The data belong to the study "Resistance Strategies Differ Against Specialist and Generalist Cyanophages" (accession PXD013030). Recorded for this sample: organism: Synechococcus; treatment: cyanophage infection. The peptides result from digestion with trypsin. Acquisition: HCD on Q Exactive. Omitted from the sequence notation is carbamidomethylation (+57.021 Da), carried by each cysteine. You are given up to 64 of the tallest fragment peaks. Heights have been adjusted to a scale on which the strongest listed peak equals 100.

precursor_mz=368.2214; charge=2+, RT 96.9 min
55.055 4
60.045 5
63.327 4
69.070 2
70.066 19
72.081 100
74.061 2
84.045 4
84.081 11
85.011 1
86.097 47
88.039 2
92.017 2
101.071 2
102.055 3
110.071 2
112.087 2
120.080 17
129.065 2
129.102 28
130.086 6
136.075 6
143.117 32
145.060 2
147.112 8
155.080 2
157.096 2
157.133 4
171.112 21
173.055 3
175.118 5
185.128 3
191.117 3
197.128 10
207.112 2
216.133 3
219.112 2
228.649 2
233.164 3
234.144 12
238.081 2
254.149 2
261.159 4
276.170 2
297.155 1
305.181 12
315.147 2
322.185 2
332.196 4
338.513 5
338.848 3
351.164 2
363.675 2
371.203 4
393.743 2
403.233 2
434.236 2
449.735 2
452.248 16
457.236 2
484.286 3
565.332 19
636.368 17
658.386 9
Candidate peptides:
1. VAIFASK - 99%
Precursor error: -6.0 ppm; Cleavages seen: 6 of 6; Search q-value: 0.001; Order taken from the database: none
Ion assignments:
72.08 immonium V
86.10 immonium L/I
143.12 a2
129.10 y1-H2O
171.11 b2
565.33 y5
120.08 immonium F
636.37 y6
452.25 y4
305.18 y3
234.14 y2
84.08 immonium K-NH3
147.11 y1
130.09 y1-NH3
60.05 immonium S
332.20 internal AIF
157.13 internal AI-CO
261.16 internal IF
484.29 b5-H2O
216.13 y2-H2O
233.16 internal IF-CO
191.12 internal FA-CO
185.13 internal AI
434.24 y4-H2O
403.23 internal AIFA
219.11 internal FA